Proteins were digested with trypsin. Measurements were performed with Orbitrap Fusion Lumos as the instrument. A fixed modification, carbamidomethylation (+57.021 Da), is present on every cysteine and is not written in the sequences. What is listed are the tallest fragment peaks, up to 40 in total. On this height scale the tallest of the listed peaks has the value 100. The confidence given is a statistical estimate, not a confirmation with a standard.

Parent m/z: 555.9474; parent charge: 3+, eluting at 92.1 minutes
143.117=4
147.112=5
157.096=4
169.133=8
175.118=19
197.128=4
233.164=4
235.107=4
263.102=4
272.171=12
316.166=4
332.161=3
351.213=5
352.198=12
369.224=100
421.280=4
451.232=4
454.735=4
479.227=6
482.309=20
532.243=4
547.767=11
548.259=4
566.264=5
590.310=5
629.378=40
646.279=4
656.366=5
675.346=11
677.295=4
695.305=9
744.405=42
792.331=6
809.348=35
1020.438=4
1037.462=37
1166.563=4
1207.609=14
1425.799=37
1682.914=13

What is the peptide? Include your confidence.
YPAFSENIDFIPPR (prob. 98%)

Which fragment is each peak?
{"y3": 369.224, "y6": 744.405, "y5": 629.378, "b9": 1037.462, "b7": 809.348, "y4": 482.309, "y1": 175.118, "y2": 272.171, "y3-17": 352.198, "b6": 695.305, "b4": 479.227, "y3-18": 351.213, "b5": 566.264, "a4": 451.232, "internal DF": 263.102, "internal PAFSE": 532.243, "internal FS": 235.107, "internal PAF": 316.166, "b9-17": 1020.438, "b6-18": 677.295, "b3": 332.161}

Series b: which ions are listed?
b3, b4, b5, b6, b7 and b9.

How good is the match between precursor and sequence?
The mass error is +0.3 ppm, as the calculated m/z is 555.9472.

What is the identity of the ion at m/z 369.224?
m/z 369.224 corresponds to y3, i.e. the last 3 residues (PPR), charge 1+.

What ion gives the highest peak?
It is y3 at m/z 369.224: the last 3 residues (PPR), charge 1+.